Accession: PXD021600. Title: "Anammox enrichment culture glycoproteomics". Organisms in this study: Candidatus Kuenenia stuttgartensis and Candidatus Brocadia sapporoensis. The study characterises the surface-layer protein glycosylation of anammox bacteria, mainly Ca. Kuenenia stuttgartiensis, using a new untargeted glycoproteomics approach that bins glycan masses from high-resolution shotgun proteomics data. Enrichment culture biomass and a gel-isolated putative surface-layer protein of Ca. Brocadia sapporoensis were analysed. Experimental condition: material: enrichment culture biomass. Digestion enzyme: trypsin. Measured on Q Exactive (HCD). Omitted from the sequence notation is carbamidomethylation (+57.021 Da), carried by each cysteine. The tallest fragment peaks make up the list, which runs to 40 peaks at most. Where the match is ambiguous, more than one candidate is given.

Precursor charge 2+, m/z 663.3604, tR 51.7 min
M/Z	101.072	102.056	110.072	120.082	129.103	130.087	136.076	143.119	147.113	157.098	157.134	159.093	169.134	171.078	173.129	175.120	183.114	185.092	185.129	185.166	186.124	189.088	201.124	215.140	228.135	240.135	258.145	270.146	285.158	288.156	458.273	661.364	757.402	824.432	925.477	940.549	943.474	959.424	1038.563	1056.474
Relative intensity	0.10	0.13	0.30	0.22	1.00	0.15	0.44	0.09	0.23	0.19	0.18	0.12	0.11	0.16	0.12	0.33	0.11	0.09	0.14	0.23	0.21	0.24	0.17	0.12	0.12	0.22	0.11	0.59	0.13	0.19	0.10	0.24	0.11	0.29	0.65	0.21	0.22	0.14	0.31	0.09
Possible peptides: {"TSVITYSQSALR": "99%"}
Mods: none | Chemical formula: C57H96N16O20 | Calculated mass: 1324.6987 Da | Intensity explained: 40% | Bonds covered: 6 of 11 | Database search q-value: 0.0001 | Precursor neutral mass: 1324.706 Da | Residues whose order the peaks leave open: T1-S2, S7-L11
Ions assigned: [(101.07, "Imm-Q"), (136.08, "Imm-Y"), (171.08, "b2-H2O"), (175.12, "y1"), (189.09, "b2"), (270.15, "b3-H2O"), (288.16, "b3"), (661.36, "y6"), (824.43, "y7"), (925.48, "y8"), (1038.56, "y9")]